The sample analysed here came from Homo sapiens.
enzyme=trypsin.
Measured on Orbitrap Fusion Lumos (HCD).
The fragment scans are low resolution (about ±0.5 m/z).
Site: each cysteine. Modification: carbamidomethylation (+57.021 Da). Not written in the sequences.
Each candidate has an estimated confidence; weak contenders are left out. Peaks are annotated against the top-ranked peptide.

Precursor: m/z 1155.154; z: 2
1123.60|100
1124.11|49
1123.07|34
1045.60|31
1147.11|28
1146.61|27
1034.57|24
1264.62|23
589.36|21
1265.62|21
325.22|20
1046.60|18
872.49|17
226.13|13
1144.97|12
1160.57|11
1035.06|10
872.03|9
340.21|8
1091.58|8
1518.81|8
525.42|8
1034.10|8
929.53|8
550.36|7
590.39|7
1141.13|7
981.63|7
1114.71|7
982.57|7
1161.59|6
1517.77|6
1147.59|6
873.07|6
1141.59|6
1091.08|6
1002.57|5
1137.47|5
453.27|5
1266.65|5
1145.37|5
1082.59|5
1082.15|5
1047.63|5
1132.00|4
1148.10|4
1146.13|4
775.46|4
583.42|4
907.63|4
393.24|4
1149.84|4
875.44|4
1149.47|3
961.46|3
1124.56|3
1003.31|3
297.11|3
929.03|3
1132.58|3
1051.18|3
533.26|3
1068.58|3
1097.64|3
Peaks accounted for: 1045.60 y(10); 1147.11 p-NH3++; 1264.62 b(11); 589.36 y(5); 1265.62 b(11) M+1; 1046.60 y(10) M+1; 872.49 b(8)-H2O; 226.13 b(2)-H2O; 1518.81 b(14)-NH3; 1034.10 y(19)++; 550.36 b(5)-H2O; 590.39 y(5) M+1; 1517.77 b(14)-H2O; 1141.59 y(11)-H2O; 775.46 b(7)-H2O; 393.24 y(3); 875.44 y(8); 1132.58 b(10)-H2O
Proposed peptides:
1. [Carbamyl]-SLPLNPKPFLNGLTGKPVM[Oxidation]VK [0.40]
Neutral mass: 2308.293 Da